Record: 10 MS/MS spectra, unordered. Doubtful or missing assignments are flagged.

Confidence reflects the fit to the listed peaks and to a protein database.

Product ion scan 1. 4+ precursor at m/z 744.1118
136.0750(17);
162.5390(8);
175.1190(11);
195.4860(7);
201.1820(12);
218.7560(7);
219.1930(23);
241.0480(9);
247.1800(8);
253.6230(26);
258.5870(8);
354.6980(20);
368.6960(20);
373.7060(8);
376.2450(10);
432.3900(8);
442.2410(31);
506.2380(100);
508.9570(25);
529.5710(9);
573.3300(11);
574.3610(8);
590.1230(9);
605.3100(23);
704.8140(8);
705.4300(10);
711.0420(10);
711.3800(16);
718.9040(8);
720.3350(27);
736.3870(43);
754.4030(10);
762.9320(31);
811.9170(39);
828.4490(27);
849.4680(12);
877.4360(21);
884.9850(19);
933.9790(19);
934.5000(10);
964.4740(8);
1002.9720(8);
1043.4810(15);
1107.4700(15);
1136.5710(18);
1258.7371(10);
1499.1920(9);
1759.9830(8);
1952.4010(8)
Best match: (itraq8)-AQS(ph)YIQK(itraq8)DMIGSNEDVPM(ox)SR
Confidence: 99%
Calculated mass: 2972.4234 Da
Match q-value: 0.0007
Neutral mass: 2972.418 Da
Labelled peaks: imm. Y at 136.0750, y(1)+ at 175.1190, y(4)++ at 253.6230, b(1)+ at 376.2450, y(4)-CH4SO+ at 442.2410, y(4)+ at 506.2380, b(3)-H3PO4+ at 573.3300, y(5)+ at 605.3100, b(7)-H3PO4++ at 705.4300, y(6)+ at 720.3350, b(4)-H3PO4+ at 736.3870, b(7)++ at 754.4030, b(8)-H3PO4++ at 762.9320, b(8)++ at 811.9170, b(9)-H3PO4++ at 828.4490, b(5)-H3PO4+ at 849.4680, b(9)++ at 877.4360, b(10)-H3PO4++ at 884.9850, b(10)++ at 933.9790, y(10)+ at 1107.4700

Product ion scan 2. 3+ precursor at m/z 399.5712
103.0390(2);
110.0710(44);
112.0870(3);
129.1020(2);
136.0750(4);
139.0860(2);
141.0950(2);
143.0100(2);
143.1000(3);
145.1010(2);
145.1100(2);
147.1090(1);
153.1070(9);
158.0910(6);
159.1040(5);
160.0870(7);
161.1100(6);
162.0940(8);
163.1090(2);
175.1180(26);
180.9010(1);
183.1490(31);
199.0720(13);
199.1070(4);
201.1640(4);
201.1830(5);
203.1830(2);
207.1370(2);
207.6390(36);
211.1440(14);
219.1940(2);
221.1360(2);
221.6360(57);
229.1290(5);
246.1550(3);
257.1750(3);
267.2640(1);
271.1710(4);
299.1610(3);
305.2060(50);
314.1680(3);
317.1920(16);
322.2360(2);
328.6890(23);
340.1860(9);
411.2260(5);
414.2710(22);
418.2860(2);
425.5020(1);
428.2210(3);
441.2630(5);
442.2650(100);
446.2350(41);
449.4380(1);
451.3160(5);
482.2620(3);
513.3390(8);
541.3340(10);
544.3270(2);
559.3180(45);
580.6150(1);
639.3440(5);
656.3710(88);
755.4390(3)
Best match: (itraq8)-HVPLEAAR
Confidence: 99%
Calculated mass: 1195.6980 Da
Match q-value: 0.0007
Neutral mass: 1195.692 Da
Labelled peaks: imm. H at 110.0710, imm. R-NH3 at 112.0870, y(1)-NH3+ at 158.0910, y(1)+ at 175.1180, int. PL-CO at 183.1490, int. PL at 211.1440, b(1)++ at 221.6360, y(2)-NH3+ at 229.1290, y(2)+ at 246.1550, b(2)++ at 271.1710, int. LEA at 314.1680, y(3)+ at 317.1920, y(6)++ at 328.6890, int. PLE at 340.1860, a(1)+ at 414.2710, y(4)-H2O+ at 428.2210, b(1)+ at 442.2650, y(4)+ at 446.2350, int. PLEAA at 482.2620, a(2)+ at 513.3390, b(2)+ at 541.3340, y(5)+ at 559.3180, y(6)-NH3+ at 639.3440, y(6)+ at 656.3710, y(7)+ at 755.4390

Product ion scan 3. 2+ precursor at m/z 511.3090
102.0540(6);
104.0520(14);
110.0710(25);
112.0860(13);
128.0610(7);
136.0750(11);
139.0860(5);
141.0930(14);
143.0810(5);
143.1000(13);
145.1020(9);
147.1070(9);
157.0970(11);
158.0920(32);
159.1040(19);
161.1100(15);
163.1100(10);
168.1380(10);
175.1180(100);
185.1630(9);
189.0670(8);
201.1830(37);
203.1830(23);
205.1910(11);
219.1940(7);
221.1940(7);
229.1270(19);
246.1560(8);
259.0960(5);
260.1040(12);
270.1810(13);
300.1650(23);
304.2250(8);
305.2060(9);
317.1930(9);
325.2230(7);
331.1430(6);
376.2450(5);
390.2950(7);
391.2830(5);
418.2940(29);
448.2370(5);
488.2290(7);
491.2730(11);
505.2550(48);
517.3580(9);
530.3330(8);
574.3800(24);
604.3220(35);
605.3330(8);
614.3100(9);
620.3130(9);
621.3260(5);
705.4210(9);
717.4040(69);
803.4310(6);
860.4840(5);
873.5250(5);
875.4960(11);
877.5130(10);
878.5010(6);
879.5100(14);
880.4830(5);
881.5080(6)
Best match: (itraq8)-LVGMAAR
Confidence: 99%
Calculated mass: 1020.6057 Da
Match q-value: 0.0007
Neutral mass: 1020.603 Da
Labelled peaks: imm. M at 104.0520, imm. R-NH3 at 112.0860, int. AA at 143.0810, int. VG at 157.0970, y(1)-NH3+ at 158.0920, y(1)+ at 175.1180, int. GM at 189.0670, y(2)-NH3+ at 229.1270, y(2)+ at 246.1560, int. GMA at 260.1040, y(3)-NH3+ at 300.1650, y(3)+ at 317.1930, int. GMAA at 331.1430, a(1)+ at 390.2950, b(1)+ at 418.2940, y(4)+ at 448.2370, y(5)-NH3+ at 488.2290, y(5)+ at 505.2550, b(2)+ at 517.3580, b(3)+ at 574.3800, y(6)+ at 604.3220, b(4)+ at 705.4210

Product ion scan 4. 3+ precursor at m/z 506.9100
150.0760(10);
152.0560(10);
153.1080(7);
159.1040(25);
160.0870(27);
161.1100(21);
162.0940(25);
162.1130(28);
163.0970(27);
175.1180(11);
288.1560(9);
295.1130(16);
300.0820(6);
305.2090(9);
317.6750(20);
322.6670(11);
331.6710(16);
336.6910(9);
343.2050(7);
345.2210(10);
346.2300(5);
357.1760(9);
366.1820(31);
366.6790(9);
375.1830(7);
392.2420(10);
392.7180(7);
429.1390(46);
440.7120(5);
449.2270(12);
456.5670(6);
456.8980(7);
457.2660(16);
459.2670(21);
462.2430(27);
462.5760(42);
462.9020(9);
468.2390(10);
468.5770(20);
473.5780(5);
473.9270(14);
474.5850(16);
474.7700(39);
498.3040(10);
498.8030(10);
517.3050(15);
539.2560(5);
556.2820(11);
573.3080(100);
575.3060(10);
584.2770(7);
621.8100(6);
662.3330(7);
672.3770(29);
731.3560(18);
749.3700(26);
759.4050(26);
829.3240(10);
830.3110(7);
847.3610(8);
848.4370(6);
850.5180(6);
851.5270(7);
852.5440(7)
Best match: (itraq8)-SNS(ph)SSVNNGLR
Confidence: 85%
Other candidates: (itraq8)-S(ph)NSSSVNNGLR (5%); (itraq8)-SNSS(ph)SVNNGLR (5%)
Calculated mass: 1517.7142 Da
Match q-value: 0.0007
Neutral mass: 1517.708 Da
Labelled peaks (best match): y(1)+ at 175.1180, whole tag at 305.2090, y(6)++ at 336.6910, y(3)+ at 345.2210, b(1)+ at 392.2420, y(4)+ at 459.2670, y(5)-NH3+ at 556.2820, y(5)+ at 573.3080, b(3)-H3PO4+ at 575.3060, b(4)-H3PO4+ at 662.3330, y(6)+ at 672.3770, b(5)-H3PO4+ at 749.3700, y(7)+ at 759.4050, b(5)-H2O+ at 829.3240, b(5)-NH3+ at 830.3110, b(6)-H3PO4+ at 848.4370

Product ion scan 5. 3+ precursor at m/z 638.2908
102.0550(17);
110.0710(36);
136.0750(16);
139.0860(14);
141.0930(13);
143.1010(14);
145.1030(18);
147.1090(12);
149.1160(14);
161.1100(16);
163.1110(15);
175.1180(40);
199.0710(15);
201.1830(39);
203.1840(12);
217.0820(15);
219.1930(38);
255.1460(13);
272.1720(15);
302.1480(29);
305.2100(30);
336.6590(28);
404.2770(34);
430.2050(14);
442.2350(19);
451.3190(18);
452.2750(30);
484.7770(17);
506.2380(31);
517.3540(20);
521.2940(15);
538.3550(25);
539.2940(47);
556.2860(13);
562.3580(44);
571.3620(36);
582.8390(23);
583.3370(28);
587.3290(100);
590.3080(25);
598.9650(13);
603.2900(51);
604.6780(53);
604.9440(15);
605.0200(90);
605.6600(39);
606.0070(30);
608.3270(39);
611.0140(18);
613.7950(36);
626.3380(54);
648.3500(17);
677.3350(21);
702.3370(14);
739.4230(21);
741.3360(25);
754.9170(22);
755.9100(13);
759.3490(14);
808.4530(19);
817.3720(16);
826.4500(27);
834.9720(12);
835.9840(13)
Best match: (itraq8)-FSSLSETSS(ph)PPSM(ox)R
Confidence: 80%
Other candidates: (itraq8)-FSSLSETS(ph)SPPSM(ox)R (10%)
Neutral mass: 1911.851 Da
Labelled peaks (best match): imm. E at 102.0550, y(1)+ at 175.1180, y(5)++ at 302.1480, whole tag at 305.2100, y(6)-H3PO4++ at 336.6590, y(4)-CH4SO+ at 442.2350, b(1)+ at 452.2750, y(4)+ at 506.2380, b(2)-H2O+ at 521.2940, y(5)-CH4SO+ at 539.2940, y(5)+ at 603.2900, b(3)-H2O+ at 608.3270, b(3)+ at 626.3380, b(4)+ at 739.4230, y(7)-H3PO4+ at 759.3490, b(5)-H2O+ at 808.4530, b(5)+ at 826.4500

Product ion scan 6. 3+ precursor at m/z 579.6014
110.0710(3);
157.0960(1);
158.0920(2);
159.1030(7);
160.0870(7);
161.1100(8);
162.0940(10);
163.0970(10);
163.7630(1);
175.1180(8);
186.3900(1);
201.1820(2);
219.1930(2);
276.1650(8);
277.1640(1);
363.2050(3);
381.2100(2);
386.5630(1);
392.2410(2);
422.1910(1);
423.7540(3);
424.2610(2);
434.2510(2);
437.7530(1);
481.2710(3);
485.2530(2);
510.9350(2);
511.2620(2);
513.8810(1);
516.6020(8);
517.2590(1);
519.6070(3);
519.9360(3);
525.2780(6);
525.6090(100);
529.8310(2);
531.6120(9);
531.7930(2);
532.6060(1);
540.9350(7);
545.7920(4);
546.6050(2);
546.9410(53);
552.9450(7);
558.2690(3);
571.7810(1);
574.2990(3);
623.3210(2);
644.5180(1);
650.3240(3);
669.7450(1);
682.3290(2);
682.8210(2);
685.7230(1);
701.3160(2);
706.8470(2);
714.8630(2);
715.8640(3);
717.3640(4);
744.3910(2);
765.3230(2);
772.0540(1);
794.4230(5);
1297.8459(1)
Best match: (itraq8)-ERGGGLSEGM(ox)S(ph)TR
Confidence: 98%
Calculated mass: 1735.7867 Da
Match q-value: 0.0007
Neutral mass: 1735.782 Da
Labelled peaks: y(1)-NH3+ at 158.0920, y(1)+ at 175.1180, y(2)+ at 276.1650, b(5)++ at 381.2100, b(1)+ at 434.2510, b(6)++ at 437.7530, b(7)++ at 481.2710, b(8)++ at 545.7920, parent-H3PO4+++ at 546.9410, parent-CH4SO+++ at 558.2690, b(9)++ at 574.2990, b(11)-H3PO4++ at 682.3290, b(5)-NH3+ at 744.3910, y(7)-H3PO4+ at 765.3230

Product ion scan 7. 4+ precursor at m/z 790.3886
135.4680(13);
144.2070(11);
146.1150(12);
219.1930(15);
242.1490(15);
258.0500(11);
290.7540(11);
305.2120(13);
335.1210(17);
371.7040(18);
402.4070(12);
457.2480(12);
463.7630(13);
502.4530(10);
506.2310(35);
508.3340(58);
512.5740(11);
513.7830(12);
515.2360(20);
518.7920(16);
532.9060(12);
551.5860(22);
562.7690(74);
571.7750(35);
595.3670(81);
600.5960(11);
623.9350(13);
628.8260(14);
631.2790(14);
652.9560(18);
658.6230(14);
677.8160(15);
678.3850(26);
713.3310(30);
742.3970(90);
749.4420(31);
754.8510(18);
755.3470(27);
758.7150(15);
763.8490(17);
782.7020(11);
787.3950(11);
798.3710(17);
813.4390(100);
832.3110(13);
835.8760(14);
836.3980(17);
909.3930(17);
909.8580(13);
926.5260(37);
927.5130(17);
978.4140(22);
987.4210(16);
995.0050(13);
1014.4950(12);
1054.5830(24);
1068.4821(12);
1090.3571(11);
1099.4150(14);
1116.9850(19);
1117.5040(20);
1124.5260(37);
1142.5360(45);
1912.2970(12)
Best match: (itraq8)-RAQS(ph)DSIPDATSGM(ox)SSLQLAM(ox)SGK(itraq8)
Confidence: 80%
Other candidates: (itraq8)-RAQSDS(ph)IPDATSGM(ox)SSLQLAM(ox)SGK(itraq8) (20%)
Neutral mass: 3157.525 Da
Labelled peaks (best match): int. LQ at 242.1490, whole tag at 305.2120, y(4)++ at 371.7040, y(6)++ at 463.7630, b(6)-H2O++ at 506.2310, y(2)+ at 508.3340, b(6)++ at 515.2360, y(7)-H2O++ at 518.7920, b(7)-H2O++ at 562.7690, b(7)++ at 571.7750, y(3)+ at 595.3670, b(9)-H3PO4++ at 628.8260, b(9)++ at 677.8160, b(10)++ at 713.3310, y(4)+ at 742.3970, y(5)-CH4SO+ at 749.4420, b(11)-H2O++ at 754.8510, b(11)-NH3++ at 755.3470, b(11)++ at 763.8490, b(12)-H2O++ at 798.3710, y(5)+ at 813.4390, b(13)++ at 835.8760, b(14)++ at 909.3930, y(6)+ at 926.5260, b(16)-H2O++ at 987.4210, y(7)+ at 1054.5830, b(18)++ at 1116.9850, b(7)-H2O+ at 1124.5260, b(7)+ at 1142.5360

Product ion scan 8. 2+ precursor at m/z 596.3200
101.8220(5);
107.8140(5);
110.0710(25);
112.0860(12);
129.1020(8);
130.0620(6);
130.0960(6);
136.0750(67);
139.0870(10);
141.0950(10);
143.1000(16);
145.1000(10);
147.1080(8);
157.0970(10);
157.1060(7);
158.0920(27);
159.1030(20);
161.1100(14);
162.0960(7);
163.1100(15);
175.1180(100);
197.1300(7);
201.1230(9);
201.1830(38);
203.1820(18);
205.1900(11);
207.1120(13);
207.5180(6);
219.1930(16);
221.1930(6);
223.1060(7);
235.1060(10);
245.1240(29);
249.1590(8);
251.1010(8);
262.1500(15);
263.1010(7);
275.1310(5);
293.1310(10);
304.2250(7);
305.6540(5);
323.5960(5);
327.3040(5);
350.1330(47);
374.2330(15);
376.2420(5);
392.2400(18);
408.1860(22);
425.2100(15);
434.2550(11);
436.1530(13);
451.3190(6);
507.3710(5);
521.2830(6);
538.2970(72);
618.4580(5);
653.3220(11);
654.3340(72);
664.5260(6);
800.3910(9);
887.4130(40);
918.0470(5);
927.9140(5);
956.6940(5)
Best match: (itraq8)-SFDIYSR
Confidence: 99%
Calculated mass: 1190.6238 Da
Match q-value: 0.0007
Neutral mass: 1190.625 Da
Labelled peaks: imm. R-NH3 at 112.0860, imm. Y at 136.0750, y(1)-H2O+ at 157.1060, y(1)-NH3+ at 158.0920, y(1)+ at 175.1180, int. YS-CO at 223.1060, int. FD-CO at 235.1060, y(2)-NH3+ at 245.1240, int. YS at 251.1010, y(2)+ at 262.1500, int. FD at 263.1010, b(1)+ at 392.2400, y(3)-NH3+ at 408.1860, y(3)+ at 425.2100, y(4)+ at 538.2970, y(5)+ at 653.3220, b(3)+ at 654.3340, y(6)+ at 800.3910

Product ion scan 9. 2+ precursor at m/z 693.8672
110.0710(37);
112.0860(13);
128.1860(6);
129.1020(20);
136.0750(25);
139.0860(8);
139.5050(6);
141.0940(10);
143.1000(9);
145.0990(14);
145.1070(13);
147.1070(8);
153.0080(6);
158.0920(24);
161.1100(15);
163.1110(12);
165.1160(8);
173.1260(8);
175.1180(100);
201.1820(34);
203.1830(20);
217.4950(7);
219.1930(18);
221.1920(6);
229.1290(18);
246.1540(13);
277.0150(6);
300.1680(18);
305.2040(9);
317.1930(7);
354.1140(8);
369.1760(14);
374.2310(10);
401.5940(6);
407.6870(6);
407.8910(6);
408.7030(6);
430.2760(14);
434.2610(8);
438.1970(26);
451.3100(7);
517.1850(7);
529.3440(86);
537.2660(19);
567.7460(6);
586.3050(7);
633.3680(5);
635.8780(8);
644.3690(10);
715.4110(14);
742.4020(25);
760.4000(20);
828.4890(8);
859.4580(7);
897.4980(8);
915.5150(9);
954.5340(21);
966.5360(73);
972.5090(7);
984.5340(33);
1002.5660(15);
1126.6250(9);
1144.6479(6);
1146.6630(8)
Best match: (itraq8)-S(ph)SLADVIAAR
Confidence: 90%
Other candidates: (itraq8)-SS(ph)LADVIAAR (5%)
Calculated mass: 1385.7222 Da
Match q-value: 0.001
Neutral mass: 1385.720 Da
Labelled peaks (best match): imm. R-NH3 at 112.0860, y(1)-NH3+ at 158.0920, y(1)+ at 175.1180, y(2)-NH3+ at 229.1290, y(2)+ at 246.1540, y(3)-NH3+ at 300.1680, y(3)+ at 317.1930, y(4)+ at 430.2760, y(5)+ at 529.3440, y(6)+ at 644.3690, y(7)+ at 715.4110, b(5)-H3PO4+ at 760.4000, y(8)+ at 828.4890, y(9)-H2O+ at 897.4980, y(9)+ at 915.5150

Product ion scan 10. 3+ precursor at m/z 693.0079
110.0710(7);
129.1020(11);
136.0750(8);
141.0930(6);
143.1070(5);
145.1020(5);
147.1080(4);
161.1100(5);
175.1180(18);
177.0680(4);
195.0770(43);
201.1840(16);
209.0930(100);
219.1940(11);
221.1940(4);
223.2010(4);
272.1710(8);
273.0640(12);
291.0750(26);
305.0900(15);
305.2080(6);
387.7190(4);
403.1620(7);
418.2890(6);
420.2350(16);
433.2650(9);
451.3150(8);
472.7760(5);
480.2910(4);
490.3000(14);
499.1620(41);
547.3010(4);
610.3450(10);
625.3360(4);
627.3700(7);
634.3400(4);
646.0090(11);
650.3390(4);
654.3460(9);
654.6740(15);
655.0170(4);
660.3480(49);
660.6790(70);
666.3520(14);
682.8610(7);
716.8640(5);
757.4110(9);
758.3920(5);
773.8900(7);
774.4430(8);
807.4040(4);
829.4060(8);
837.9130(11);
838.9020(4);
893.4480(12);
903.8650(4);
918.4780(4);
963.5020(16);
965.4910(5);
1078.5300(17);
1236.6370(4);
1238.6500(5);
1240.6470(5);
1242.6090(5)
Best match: (itraq8)-QNSS(ph)TSGSGIFGAARPR
Confidence: 45%
Other candidates: (itraq8)-QNSSTS(ph)GSGIFGAARPR (15%); (itraq8)-QNSST(ph)SGSGIFGAARPR (15%); (itraq8)-QNS(ph)STSGSGIFGAARPR (10%)
Neutral mass: 2076.002 Da
Labelled peaks (best match): y(1)+ at 175.1180, y(2)+ at 272.1710, y(7)++ at 387.7190, b(1)+ at 433.2650, y(9)++ at 472.7760, y(6)-NH3+ at 610.3450, y(6)+ at 627.3700, b(3)+ at 634.3400, parent-H3PO4+++ at 660.3480, parent-H3PO4+++ M+1 at 660.6790, y(15)-H3PO4++ at 716.8640, y(7)-NH3+ at 757.4110, y(16)-H3PO4++ at 773.8900, y(7)+ at 774.4430

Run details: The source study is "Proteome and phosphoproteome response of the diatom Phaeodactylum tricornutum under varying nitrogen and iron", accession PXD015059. The sample comes from Phaeodactylum tricornutum. Proteolysis: trypsin. Measurements were performed with LTQ Orbitrap Velos as the instrument.